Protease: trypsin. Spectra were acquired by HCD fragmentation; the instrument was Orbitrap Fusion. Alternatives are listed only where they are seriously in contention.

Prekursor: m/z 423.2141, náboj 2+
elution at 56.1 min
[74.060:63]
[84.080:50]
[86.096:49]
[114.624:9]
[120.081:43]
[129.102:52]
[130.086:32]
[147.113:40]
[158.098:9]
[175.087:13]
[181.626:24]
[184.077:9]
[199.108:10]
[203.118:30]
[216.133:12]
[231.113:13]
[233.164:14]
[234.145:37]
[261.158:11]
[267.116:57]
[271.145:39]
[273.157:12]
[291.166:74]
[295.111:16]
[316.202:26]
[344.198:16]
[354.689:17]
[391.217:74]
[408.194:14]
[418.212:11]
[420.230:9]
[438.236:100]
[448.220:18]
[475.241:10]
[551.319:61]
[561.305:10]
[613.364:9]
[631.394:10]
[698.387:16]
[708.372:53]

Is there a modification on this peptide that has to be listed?
Yes, the peptide has oxidation on M1.

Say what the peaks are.
84.080 (imm K-NH3), 86.096 (imm L/I), 120.081 (imm F), 129.102 (y1-H2O), 130.086 (y1-NH3), 147.113 (y1), 216.133 (y2-H2O), 231.113 (b2-CH4SO), 233.164 (internal FL-CO), 234.145 (y2), 261.158 (internal FL), 267.116 (a2), 273.157 (y3-H2O), 291.166 (y3), 295.111 (b2), 344.198 (b3-CH4SO), 391.217 (parent-CH4SO²⁺), 408.194 (b3), 438.236 (y4), 551.319 (y5), 698.387 (y6)

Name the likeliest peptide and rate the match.
M[Oxidation]FLFGSK [99%]

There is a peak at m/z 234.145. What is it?
m/z 234.145 is identified as y2, representing the last 2 residues (SK), charge 1+.

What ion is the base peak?
m/z 438.236: y4, the last 4 residues (FGSK), charge 1+.

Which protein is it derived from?
Transcription regulator (NOT1, F4HVV6), residues 823 to 829 (shared; other genes: 4).